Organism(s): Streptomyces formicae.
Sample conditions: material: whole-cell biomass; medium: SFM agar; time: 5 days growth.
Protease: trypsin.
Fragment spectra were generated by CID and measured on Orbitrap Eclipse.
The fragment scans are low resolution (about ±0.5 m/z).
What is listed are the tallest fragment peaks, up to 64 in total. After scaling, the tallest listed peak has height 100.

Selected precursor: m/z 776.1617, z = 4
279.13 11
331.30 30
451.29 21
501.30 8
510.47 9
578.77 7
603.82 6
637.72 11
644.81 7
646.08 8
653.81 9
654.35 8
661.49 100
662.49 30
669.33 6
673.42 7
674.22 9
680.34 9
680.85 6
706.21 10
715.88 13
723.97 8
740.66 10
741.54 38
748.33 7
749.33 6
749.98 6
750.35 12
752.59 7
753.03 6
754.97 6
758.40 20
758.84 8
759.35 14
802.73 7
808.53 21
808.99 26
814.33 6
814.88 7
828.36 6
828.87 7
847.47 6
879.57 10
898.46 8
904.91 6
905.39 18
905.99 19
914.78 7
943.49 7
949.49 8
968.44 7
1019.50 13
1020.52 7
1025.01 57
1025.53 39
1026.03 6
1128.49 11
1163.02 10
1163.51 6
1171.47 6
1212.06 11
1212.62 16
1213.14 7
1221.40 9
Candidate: (+304.21)-VENAETAWTADYTAGQEISVPLK(+304.21) (fairly high)
Elemental formula: C126[13C]14H219N29[15N]4O45
Monoisotopic mass: 3100.6214 Da
Precursor mass error: -1.2 ppm
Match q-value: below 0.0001
From protein: Phosphoribosylformylglycinamidine synthase subunit PurQ (purQ, A0A291QBR7)
Organism: Streptomyces formicae
Precursor neutral mass: 3100.618 Da
Identified fragments: 451.29 = y1, 661.49 = y3, 331.30 = y3++, 673.42 = y10++, 723.97 = y11++, 898.46 = y14++, 949.49 = y15++, 1019.50 = b7, 510.47 = b7++, 653.81 = b9++, 828.36 = b12++, 1171.47 = b19++, 1221.40 = b20++, 905.39 = b14-H2O++, 1212.06 = b20-H2O++, 1128.49 = y18++ or b18++, 662.49 = y3 isotope, 1020.52 = b7 isotope